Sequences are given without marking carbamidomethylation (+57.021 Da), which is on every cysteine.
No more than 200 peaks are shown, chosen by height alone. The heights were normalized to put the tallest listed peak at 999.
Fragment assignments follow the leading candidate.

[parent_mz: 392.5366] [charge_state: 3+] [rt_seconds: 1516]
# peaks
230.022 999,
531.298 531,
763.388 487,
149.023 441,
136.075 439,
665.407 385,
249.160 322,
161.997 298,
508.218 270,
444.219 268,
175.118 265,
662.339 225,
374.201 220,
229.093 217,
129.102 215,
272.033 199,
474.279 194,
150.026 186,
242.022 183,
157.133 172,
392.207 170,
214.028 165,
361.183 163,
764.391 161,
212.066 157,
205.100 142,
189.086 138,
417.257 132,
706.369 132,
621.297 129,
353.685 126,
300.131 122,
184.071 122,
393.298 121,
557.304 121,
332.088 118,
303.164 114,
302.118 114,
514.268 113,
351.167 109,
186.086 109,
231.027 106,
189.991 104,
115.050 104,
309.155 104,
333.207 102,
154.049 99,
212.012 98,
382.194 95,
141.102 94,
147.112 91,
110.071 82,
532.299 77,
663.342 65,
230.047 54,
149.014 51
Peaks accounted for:
ion	m/z
y(1) +R	175.118
y(2) +K[GG]	417.257
y(3) +N	531.298
y(4) +M	662.339
y(5) +T	763.388
y(5)(2+)	382.194
b(2) +NN	229.093
b(3) +A	300.131
b(5) +IT	514.268
b(2)-NH3	212.066
y(3)+i	532.299
y(4)+i	663.342
y(5)+i	764.391
Proposed peptides:
#1 NNAITMNK[GG]R (confidence 99%)
Calculated mass: 1174.5877 Da
Precursor mass error: +0.2 ppm
Bonds covered: 7 of 8
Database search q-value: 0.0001
Protein: Nebulin (Neb, A0A571BF58)
Organism: Mus musculus
Measured neutral mass: 1174.588 Da
Residues whose order the peaks leave open: none

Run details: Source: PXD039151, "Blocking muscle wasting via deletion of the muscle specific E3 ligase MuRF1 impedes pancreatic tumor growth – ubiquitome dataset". Biological source: Mus musculus. The study asks whether the muscle-specific E3 ubiquitin ligase MuRF1 is required for muscle wasting caused by pancreatic cancer. Wild-type and MuRF1 knockout mice received orthotopic KPC pancreatic tumor cells or saline (sham), and tibialis anterior muscles were collected over tumor progression. This dataset covers the ubiquitinome, measured on pooled muscle samples per group. Sample details: material: tibialis anterior muscle (pooled); extract: diGly (K-ε-GG) ubiquitin remnant peptide enrichment. Enzyme: trypsin. Fragmentation: HCD; instrument: Orbitrap Fusion Lumos.